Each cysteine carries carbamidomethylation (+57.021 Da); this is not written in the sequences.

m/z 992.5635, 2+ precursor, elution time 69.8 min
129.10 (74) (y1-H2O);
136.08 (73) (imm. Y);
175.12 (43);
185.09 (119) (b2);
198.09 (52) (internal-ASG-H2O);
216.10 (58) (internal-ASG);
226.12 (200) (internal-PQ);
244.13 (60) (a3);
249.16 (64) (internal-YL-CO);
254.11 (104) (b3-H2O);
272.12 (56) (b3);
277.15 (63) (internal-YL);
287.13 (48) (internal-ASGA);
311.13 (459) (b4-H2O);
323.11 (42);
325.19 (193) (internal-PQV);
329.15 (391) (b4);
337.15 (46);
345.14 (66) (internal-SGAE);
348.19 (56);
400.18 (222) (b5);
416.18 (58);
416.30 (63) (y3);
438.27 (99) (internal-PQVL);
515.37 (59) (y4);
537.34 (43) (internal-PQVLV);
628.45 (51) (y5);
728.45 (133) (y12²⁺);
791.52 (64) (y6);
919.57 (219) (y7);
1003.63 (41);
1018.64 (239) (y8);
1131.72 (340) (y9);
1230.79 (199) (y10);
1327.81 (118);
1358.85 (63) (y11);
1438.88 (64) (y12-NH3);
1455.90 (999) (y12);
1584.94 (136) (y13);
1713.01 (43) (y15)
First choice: (+42.01)-AASGAEPQVLVQYLVLRK (confident, 99%)
PTMs: acetylation on the N-terminus | Theoretical neutral mass: 1983.1153 Da | Precursor error: -1.4 ppm | Cleavages seen: 14 of 17 | Protein's organism: Homo sapiens | Measured neutral mass: 1983.112 Da

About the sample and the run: The sample under study is from Homo sapiens. Sample details: clinical group: histologically normal; time: fetal; material: ovary; extract: basic reversed-phase peptide fractionation; method: basic reversed-phase fractionation, LTQ Orbitrap Elite; fraction: 02. Fragmentation | HCD.